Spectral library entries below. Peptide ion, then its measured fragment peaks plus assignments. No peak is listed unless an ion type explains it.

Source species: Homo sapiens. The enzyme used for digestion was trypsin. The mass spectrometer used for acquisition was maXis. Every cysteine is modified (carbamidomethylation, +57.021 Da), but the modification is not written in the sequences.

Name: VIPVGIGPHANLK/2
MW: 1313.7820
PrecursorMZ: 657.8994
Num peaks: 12
367.24 4 internal IPVG
445.28 1 y4+
453.76 11 y9++
466.30 2 b5+
582.34 1 y5+
679.39 8 y6+
736.41 15 y7+
849.49 3 y8+
889.50 2 y9-NH3+
906.52 24 y9+
1005.59 11 y10+
1102.64 100 y11+
Confidence in the match: 99%